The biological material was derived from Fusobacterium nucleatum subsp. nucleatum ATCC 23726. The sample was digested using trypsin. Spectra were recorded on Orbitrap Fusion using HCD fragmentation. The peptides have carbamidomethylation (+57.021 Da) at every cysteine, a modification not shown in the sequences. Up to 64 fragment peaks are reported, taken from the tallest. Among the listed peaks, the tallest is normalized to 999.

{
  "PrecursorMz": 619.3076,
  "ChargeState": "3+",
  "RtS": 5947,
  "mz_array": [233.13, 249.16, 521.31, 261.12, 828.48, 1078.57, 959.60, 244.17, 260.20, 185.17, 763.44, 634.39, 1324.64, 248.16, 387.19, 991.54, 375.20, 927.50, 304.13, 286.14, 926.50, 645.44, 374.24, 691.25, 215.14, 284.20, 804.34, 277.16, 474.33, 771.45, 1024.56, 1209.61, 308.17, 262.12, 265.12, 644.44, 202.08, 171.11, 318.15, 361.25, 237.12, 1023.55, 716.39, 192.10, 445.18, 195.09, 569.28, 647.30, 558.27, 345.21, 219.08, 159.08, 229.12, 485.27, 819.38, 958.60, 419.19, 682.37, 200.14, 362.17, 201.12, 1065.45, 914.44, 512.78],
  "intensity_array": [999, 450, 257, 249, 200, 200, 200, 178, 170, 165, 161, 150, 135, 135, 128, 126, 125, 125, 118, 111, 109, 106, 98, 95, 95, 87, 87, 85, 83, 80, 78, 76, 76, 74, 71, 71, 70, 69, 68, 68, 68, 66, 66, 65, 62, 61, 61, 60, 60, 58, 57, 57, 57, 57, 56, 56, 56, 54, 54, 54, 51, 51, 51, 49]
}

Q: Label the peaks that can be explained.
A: y2 +IK = 260.20, y3 +N = 374.24, y4 +F = 521.31, y5 +I = 634.39, y6 +H = 771.45, y7 +G = 828.48, y8 +Y = 991.54, y9 +S = 1078.57, y10 +M = 1209.61, y11 +D = 1324.64, b2 +PY = 261.12, b3 +T = 362.17, b4 +G = 419.19, b6 +ID = 647.30, a2 = 233.13, int GID = 286.14, int GHI = 308.17, int IFN = 375.20, int TGID = 387.19, int SYGH = 445.18

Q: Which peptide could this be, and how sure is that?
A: PYTGIDMSYGHIFNIK
Conf.: 99%

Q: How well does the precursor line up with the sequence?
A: From the calculated m/z, 619.3064, an error of +1.9 ppm follows.

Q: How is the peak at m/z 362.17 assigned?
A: What appears at m/z 362.17 is b3, namely the first 3 residues (PYT), charge 1+.

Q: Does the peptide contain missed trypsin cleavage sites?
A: The peptide contains none.

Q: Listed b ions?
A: b2, b3, b4 and b6.